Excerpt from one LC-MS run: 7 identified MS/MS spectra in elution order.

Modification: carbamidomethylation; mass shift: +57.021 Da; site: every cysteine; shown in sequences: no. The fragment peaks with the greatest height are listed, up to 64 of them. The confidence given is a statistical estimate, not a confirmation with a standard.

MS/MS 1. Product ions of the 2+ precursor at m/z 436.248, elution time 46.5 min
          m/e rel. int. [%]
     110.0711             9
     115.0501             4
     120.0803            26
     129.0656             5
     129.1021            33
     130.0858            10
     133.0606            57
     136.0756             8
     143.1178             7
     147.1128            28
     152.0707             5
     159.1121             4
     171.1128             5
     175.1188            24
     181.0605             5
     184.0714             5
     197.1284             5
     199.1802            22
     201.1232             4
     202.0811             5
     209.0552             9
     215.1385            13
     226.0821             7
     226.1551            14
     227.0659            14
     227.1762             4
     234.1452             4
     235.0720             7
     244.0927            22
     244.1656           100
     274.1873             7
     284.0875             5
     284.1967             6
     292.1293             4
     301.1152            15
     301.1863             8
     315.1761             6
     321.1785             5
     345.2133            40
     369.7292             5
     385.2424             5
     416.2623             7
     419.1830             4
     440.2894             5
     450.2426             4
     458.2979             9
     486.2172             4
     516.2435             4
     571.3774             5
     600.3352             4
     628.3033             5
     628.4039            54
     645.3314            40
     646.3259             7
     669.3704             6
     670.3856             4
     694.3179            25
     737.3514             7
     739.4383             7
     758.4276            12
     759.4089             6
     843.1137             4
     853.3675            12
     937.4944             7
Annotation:
y1	147.1128
y2	244.1656
y3	345.2133
y4	458.2979
y5	571.3774
y6	628.4039
b2	244.0927
b3	301.1152
y1-H2O	129.1021
y1-NH3	130.0858
y2-H2O	226.1551
y4-H2O	440.2894
y7-NH3	739.4383
y7-H2O(2+)	369.7292
b2-H2O	226.0821
b2-NH3	227.0659
b3-NH3	284.0875
int(GL-CO)	143.1178
int(GL)	171.1128
int(IT-H2O)	197.1284
int(LI-CO)	199.1802
int(IT)	215.1385
int(LI)	227.1762
int(GLI)	284.1967
int(GLIT)	385.2424
Candidates:
- DQGLITPK 99%
Calculated mass: 870.4811 Da | Explained intensity: 54%

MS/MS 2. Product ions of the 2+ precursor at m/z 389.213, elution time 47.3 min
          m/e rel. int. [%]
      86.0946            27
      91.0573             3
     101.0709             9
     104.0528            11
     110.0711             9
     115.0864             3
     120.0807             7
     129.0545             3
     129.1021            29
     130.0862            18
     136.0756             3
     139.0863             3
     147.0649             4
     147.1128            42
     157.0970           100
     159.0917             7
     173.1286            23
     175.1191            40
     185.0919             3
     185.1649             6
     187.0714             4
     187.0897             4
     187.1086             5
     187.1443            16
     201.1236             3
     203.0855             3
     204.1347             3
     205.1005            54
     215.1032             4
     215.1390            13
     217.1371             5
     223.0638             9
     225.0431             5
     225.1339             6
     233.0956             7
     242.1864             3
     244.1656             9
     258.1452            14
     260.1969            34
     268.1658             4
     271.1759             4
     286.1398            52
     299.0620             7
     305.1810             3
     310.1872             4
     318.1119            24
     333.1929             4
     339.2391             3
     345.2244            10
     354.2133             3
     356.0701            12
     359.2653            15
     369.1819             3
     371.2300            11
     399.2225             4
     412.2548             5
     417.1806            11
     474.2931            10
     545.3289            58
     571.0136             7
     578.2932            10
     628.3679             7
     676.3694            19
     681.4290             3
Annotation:
y1	147.1128
y2	260.1969
y3	359.2653
y4	474.2931
y5	545.3289
y6	676.3694
b2	233.0956
y1-H2O	129.1021
y1-NH3	130.0862
y2-H2O	242.1864
a2	205.1005
int(ADV)	286.1398
int(MAD)	318.1119
int(ADVI)	399.2225
int(MADV)	417.1806
Imm-L/I	86.0946
Imm-M	104.0528
Candidates:
- TMADVIK 99%
Calculated mass: 776.4102 Da | Explained intensity: 50%

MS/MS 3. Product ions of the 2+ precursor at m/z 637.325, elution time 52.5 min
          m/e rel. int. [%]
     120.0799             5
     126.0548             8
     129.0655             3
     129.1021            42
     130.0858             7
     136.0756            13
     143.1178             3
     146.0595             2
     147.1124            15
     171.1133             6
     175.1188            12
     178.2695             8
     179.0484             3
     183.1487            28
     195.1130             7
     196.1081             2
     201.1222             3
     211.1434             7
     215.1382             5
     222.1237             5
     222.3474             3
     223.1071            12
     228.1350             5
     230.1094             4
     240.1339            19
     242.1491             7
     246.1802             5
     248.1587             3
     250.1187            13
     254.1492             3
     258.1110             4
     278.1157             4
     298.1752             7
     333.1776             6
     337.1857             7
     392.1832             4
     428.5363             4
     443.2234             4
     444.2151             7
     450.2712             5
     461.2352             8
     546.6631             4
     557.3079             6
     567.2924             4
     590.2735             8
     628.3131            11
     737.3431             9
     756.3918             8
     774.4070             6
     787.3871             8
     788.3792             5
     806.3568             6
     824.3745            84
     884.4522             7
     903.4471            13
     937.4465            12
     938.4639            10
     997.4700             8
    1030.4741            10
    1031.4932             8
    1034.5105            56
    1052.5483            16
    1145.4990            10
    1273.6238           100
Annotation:
y1	147.1124
y3	333.1776
y4	461.2352
y5	590.2735
y6	737.3431
y7	824.3745
y8	937.4465
y9	1034.5105
b2	240.1339
b3	337.1857
b4	450.2712
y1-H2O	129.1021
y1-NH3	130.0858
y4-H2O	443.2234
y7-H2O	806.3568
b2-H2O	222.1237
b2-NH3	223.1071
prec-H2O(2+)	628.3131
int(PIS)	298.1752
Imm-F	120.0799
Candidates:
- [Gln->pyro-Glu]-QKPISFEQGEK 99%
Calculated mass: 1272.6350 Da | Explained intensity: 45%

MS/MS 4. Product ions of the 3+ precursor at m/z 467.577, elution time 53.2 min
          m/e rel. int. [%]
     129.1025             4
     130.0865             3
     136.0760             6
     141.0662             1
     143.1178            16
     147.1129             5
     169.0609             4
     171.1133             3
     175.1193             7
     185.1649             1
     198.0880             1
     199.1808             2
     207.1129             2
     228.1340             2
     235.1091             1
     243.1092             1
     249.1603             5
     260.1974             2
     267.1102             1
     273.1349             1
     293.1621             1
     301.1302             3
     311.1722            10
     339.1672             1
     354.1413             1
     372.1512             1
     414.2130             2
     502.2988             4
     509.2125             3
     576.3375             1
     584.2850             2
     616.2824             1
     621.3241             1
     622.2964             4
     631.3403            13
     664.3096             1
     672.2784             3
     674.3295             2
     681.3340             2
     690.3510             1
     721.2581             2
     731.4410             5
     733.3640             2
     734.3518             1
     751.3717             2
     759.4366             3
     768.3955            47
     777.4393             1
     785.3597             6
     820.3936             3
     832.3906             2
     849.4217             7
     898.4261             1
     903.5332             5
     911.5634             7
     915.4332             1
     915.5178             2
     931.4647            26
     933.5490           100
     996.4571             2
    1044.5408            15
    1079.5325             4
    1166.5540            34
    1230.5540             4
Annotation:
y1	147.1129
y2	260.1974
y4	502.2988
y5	631.3403
y6	768.3955
y7	931.4647
y8	1044.5408
y1-H2O	129.1025
y1-NH3	130.0865
y6-NH3	751.3717
b2-H2O	169.0609
b4-H2O	339.1672
int(GGI)	228.1340
int(ENQ-H2O)	354.1413
int(ENQ)	372.1512
int(LYH)	414.2130
int(HENQ)	509.2125
Imm-Y	136.0760
Candidates:
- EGGILYHENQIK 99%
Calculated mass: 1399.7096 Da | Explained intensity: 34% | From protein: Malate dehydrogenase (g.23219, A0A1B6G9E7)

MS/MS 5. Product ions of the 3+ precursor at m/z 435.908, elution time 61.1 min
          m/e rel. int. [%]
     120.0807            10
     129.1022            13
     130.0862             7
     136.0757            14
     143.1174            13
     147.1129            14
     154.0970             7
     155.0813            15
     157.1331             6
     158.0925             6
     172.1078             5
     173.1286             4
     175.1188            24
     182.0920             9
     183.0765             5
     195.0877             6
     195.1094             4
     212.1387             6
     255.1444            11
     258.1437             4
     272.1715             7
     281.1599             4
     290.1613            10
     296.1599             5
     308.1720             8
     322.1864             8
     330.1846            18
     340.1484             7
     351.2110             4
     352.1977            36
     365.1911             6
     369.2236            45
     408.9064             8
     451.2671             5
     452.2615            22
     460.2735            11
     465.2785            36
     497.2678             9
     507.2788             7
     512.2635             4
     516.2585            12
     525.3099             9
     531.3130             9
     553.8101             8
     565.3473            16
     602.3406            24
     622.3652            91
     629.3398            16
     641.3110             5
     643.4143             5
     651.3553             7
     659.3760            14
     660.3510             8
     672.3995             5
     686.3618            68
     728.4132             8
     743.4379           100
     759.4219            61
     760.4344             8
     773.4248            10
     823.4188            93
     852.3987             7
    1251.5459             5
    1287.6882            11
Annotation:
y1	175.1188
y2	272.1715
y3	369.2236
y4	516.2585
y5	629.3398
y6	686.3618
y7	823.4188
y9(2+)	497.2678
y10(2+)	553.8101
y1-NH3	158.0925
y2-NH3	255.1444
y3-H2O	351.2110
y4-CH4SO	452.2615
y5-CH4SO	565.3473
y6-CH4SO	622.3652
y7-CH4SO	759.4219
b2-H2O	182.0920
b2-NH3	183.0765
b3-NH3	296.1599
b4-H2O	352.1977
b5-H2O	465.2785
b6-H2O	602.3406
b7-NH3	660.3510
b7-H2O(2+)	330.1846
b8-NH3	773.4248
a2	172.1078
int(HG)	195.0877
int(GIH)	308.1720
int(GIHG)	365.1911
Candidates:
- QALGIHGLM[Oxidation]PPR 99%
Calculated mass: 1304.7023 Da | Explained intensity: 64% | From protein: Malic enzyme N-terminal domain-containing protein (g.38904, A0A1B6H4G2)

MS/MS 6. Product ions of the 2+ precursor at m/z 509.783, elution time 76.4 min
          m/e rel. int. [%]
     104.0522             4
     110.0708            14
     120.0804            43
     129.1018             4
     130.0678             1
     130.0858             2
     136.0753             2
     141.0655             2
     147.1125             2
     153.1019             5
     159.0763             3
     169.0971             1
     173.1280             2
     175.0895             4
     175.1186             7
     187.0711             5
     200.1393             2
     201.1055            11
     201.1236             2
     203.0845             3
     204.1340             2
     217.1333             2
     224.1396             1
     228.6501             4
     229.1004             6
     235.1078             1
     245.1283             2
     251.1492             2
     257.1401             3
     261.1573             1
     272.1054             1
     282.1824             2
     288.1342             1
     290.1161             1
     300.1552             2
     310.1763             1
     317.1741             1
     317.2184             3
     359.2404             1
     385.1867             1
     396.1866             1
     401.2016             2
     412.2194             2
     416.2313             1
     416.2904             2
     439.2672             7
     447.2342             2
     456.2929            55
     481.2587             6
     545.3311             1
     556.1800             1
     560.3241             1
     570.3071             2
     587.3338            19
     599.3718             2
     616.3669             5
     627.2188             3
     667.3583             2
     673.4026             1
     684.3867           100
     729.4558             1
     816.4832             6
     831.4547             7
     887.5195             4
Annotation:
y1	147.1125
y2	204.1340
y3	317.2184
y4	416.2904
y5	545.3311
y6	616.3669
y7	729.4558
y8	816.4832
y9	887.5195
b2	203.0845
b3	290.1161
y1-H2O	129.1018
y1-NH3	130.0858
b3-H2O	272.1054
b4-H2O	385.1867
a2	175.0895
Imm-M	104.0522
Candidates:
- MASIAEVLGK 90%
Calculated mass: 1017.5529 Da | Explained intensity: 12%
Likely interfering peptide: ADFPMPAIR/2 at m/z 509.26, with y1 175.1186, b2 187.0711, y3 359.2404, y4 456.2929, y5 587.3338, y6 684.3867, y7 831.4547

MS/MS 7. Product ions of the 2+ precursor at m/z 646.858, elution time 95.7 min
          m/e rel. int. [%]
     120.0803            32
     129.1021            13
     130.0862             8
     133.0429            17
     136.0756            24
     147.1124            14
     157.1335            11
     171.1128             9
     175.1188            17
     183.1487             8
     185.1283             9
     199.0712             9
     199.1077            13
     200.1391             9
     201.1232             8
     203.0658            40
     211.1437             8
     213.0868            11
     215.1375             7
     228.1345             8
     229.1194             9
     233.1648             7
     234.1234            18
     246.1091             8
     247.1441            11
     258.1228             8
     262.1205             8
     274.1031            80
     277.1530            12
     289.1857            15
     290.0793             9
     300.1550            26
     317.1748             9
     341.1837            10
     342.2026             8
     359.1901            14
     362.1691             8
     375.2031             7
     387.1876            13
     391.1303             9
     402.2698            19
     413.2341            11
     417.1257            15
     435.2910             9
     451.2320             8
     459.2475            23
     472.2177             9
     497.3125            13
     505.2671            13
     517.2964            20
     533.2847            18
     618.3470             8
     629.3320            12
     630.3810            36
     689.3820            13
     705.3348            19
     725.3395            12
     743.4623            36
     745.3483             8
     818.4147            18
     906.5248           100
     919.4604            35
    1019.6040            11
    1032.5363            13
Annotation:
y1	147.1124
y3	289.1857
y4	402.2698
y5	517.2964
y6	630.3810
y7	743.4623
y8	906.5248
y9	1019.6040
b2	203.0658
b3	274.1031
b4	387.1876
y1-H2O	129.1021
y1-NH3	130.0862
y2-H2O	200.1391
y2-NH3	201.1232
a3	246.1091
a4	359.1901
int(AI-CO)	157.1335
int(AI)	185.1283
int(LD)	229.1194
int(IY)	277.1530
int(DAI)	300.1550
int(ILD)	342.2026
int(YILD)	505.2671
Imm-Y	136.0756
Candidates:
- SDAIYILDLAAK 99%
Calculated mass: 1291.7024 Da | Explained intensity: 53%
Likely interfering peptide: NFLTIGDWTAR/2 at m/z 647.33, with y1 175.1188, b3 375.2031, y4 533.2847, y7 818.4147, y8 919.4604

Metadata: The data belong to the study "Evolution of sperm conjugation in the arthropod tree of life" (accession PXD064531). Recorded for this sample: organism: Cuerna striata; material: spermatostyles (pooled from several males); extract: SDS-PAGE gel slice, in-gel tryptic digest; fraction: gel slice 3. Digestion protease: trypsin. Data acquired on Orbitrap Fusion Lumos.